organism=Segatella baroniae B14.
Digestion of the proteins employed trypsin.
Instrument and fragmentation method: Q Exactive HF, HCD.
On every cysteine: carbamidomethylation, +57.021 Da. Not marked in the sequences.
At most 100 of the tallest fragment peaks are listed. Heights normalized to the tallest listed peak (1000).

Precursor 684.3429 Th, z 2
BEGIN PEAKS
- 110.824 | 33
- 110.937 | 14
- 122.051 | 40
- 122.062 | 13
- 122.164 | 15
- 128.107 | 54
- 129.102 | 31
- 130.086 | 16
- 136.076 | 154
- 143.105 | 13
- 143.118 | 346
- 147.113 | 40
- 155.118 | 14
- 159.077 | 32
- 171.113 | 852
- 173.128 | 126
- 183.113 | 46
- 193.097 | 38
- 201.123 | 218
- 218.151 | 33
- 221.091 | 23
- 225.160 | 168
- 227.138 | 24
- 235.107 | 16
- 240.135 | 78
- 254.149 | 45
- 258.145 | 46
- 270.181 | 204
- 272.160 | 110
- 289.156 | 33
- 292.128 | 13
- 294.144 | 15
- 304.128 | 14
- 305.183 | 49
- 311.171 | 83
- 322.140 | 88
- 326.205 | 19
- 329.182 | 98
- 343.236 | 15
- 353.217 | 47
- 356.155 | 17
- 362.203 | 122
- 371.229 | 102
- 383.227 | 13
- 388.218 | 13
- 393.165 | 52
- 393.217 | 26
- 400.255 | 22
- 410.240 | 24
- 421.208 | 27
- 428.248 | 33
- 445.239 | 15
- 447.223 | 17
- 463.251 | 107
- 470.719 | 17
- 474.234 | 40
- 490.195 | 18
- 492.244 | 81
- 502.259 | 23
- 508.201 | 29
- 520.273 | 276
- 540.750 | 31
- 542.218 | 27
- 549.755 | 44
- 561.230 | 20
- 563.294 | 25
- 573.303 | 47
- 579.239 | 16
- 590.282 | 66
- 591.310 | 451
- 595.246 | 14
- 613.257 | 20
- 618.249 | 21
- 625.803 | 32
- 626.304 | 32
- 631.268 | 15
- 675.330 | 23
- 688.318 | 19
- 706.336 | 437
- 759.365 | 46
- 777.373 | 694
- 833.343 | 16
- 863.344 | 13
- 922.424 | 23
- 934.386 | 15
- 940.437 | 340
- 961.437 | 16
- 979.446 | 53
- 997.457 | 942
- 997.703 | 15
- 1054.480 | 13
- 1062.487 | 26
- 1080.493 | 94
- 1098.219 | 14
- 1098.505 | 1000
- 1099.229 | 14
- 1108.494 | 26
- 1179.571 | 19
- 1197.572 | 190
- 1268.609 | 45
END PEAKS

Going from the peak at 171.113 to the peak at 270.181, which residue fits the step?
The two peaks differ by 99.068; this matches valine (V), residue mass 99.068.

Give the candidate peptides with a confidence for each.
VAVTGYADAGTGSAK (prob. 99%)

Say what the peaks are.
129.102 is y(1)-18 | 130.086 is y(1)-17 | 136.076 is imm Y | 143.118 is a(2) | 147.113 is y(1) | 159.077 is internal-TG | 171.113 is b(2) | 193.097 is internal-GY-28 | 201.123 is y(2)-17 | 218.151 is y(2) | 221.091 is internal-GY | 235.107 is internal-YA | 240.135 is internal-VTG-18 | 254.149 is internal-AVT-18 | 258.145 is internal-VTG | 270.181 is b(3) | 272.160 is internal-AVT | 292.128 is internal-GYA | 304.128 is internal-TGY-18 | 305.183 is y(3) | 322.140 is internal-TGY | 329.182 is internal-AVTG | 343.236 is a(4) | 353.217 is b(4)-18 | 362.203 is y(4) | 371.229 is b(4) | 400.255 is a(5) | 410.240 is b(5)-18 | 421.208 is internal-VTGY | 428.248 is b(5) | 445.239 is y(5)-18 | 463.251 is y(5) | 470.719 is y(10)^2 | 502.259 is y(6)-18 | 520.273 is y(6) | 540.750 is y(12)-18^2 | 549.755 is y(12)^2 | 573.303 is b(6)-18 | 590.282 is y(13)-18^2 | 591.310 is b(6) | 625.803 is y(14)-18^2 | 626.304 is y(14)-18^2+i | 706.336 is y(8) | 759.365 is b(8)-18 | 777.373 is b(8) | 922.424 is y(10)-18 | 940.437 is y(10) | 979.446 is y(11)-18 | 997.457 is y(11) | 1080.493 is y(12)-18 | 1098.505 is y(12) | 1179.571 is y(13)-18 | 1197.572 is y(13) | 1268.609 is y(14)

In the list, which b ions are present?
b2, b3, b4, b5, b6 and b8.

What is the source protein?
Major outer membrane protein OmpA (PBR_1963, D8DWD3), residues 305 to 319.

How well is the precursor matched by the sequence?
Against the calculated m/z of 684.3437, the error is -1.2 ppm.

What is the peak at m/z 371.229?
The ion observed at m/z 371.229 is b(4). It represents the first 4 residues (VAVT), charge 1+.